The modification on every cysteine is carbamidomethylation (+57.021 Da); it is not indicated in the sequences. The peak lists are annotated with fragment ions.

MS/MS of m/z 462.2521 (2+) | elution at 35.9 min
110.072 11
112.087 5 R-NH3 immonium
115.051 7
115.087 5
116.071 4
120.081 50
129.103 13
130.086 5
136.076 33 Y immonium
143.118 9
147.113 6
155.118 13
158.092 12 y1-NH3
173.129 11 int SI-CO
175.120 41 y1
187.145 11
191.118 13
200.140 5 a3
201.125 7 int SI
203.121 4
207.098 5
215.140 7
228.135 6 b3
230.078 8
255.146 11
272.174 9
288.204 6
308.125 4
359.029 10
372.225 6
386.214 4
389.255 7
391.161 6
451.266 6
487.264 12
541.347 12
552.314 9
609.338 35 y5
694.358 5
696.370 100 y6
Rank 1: GAVSYSIAR - 0.90
Error: +2.6 ppm
Intensity explained: 48%
Cleavages seen: 3 of 8
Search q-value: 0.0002

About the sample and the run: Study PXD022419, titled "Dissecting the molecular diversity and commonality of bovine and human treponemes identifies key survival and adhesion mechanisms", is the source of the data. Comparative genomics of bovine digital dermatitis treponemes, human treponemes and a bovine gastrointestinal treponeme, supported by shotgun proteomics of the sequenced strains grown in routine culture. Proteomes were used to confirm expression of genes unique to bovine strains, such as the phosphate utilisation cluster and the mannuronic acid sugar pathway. Sample conditions: material: cell pellet. The digest was prepared with trypsin. Instrument: Q Exactive.